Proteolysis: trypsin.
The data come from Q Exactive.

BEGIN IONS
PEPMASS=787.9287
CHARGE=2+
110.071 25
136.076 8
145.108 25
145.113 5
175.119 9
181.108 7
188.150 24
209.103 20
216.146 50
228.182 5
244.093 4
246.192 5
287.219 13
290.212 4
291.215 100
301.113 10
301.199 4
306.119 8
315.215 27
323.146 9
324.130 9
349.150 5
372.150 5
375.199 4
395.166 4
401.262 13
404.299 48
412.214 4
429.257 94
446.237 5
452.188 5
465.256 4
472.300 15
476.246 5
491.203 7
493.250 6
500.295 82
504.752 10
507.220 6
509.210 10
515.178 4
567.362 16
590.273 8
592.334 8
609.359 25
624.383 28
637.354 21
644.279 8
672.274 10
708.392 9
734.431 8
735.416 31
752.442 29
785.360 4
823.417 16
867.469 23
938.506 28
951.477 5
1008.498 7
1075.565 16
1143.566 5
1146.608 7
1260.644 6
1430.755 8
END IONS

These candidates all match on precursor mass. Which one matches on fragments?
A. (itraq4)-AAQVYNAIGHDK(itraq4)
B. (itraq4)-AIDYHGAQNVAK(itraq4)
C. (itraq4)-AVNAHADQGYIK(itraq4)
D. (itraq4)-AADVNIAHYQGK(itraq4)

C fits best.

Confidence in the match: 99%
Assignments: 291.215 [y1] | 404.299 [y2] | 567.362 [y3] | 624.383 [y4] | 752.442 [y5] | 867.469 [y6] | 938.506 [y7] | 1075.565 [y8] | 1146.608 [y9] | 1260.644 [y10] | 216.146 [b1] | 315.215 [b2] | 429.257 [b3] | 500.295 [b4] | 637.354 [b5] | 708.392 [b6] | 823.417 [b7] | 412.214 [b7^2] | 951.477 [b8] | 476.246 [b8^2] | 1008.498 [b9] | 504.752 [b9^2] | 735.416 [y5-NH3] | 188.150 [a1] | 287.219 [a2] | 401.262 [a3] | 472.300 [a4] | 609.359 [a5] | 181.108 [int. AH-CO] | 209.103 [int. AH] | 244.093 [int. DQ] | 301.113 [int. DQG] | 323.146 [int. NAH] | 324.130 [int. HAD] | 349.150 [int. QGY] | 372.150 [int. ADQG] | 395.166 [int. AHAD] | 452.188 [int. HADQ] | 110.071 [H immonium] | 136.076 [Y immonium] | 145.108 [cleaved tag]